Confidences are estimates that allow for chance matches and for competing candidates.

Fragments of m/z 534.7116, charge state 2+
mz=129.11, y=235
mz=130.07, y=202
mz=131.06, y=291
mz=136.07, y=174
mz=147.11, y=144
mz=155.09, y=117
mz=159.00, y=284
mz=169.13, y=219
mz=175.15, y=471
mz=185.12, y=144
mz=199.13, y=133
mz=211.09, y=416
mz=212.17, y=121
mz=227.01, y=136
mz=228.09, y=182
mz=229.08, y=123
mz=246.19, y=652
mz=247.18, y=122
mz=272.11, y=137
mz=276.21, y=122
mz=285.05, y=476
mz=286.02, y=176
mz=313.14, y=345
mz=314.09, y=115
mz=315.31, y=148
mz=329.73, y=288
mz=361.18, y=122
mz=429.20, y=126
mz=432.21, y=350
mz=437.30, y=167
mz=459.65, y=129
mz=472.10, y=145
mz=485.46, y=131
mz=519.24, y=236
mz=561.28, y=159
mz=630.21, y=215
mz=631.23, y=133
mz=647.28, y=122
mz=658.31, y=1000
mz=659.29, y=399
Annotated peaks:
- immonium W, 159.00
- y1, 175.15
- b3-H3PO4, 313.14
- y6++, 329.73
- y4, 432.21
- y5, 561.28
- y6, 658.31
- y6 isotope, 659.29
Putative IDs:
1. GS[+79.9663]WPEGAER (0.98)
Modifications: phosphorylation on S2; Chemical formula: C42H62N13O18P; Monoisotopic mass: 1067.4073 Da; Mass error: +1.2 ppm; Intensity explained: 35%; Protein match: Microtubule-associated protein 1A (Map1a, Q9QYR6); Taxon: Mus musculus; Neutral mass: 1067.409 Da

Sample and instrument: The biological source of the sample is Mus musculus. The instrument used was Orbitrap Fusion Lumos. Fragment tolerance: 0.5 m/z.